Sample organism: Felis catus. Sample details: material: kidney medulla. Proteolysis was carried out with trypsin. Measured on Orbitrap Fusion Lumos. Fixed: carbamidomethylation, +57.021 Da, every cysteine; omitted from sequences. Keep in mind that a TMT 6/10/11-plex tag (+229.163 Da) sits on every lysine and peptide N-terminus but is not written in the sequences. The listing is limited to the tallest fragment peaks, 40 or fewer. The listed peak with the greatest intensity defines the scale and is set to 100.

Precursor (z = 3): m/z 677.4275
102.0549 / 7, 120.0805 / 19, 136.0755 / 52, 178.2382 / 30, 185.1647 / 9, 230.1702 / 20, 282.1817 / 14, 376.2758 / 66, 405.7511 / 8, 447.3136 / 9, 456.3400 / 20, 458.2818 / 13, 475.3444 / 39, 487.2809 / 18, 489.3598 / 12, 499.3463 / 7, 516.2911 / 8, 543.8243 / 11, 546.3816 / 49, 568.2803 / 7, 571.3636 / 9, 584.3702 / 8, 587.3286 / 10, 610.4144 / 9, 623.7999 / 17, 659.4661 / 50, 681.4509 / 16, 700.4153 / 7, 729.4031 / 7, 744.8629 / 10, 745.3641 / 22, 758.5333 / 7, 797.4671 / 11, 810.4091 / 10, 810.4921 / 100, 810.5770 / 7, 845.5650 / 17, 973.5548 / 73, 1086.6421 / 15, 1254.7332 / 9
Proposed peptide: LLPGAEYLVSVIAVK (firm)
Modifications: only the fixed ones
Precursor mass error: +0.7 ppm
From protein: Tenascin C (TNC, A0ABI7X4E5)
Residues: 1860-1874
Species: Felis catus
What each peak is:
b6	810.4921
b7	973.5548
y1	376.2758
imm. Y	136.0755
y4	659.4661
y3	546.3816
y2	475.3444
cleaved tag	230.1702
b2	456.3400
y6	845.5650
b5	681.4509
b8	1086.6421
b10-H2O	1254.7332
b4	610.4144
y5	758.5333
imm. E	102.0549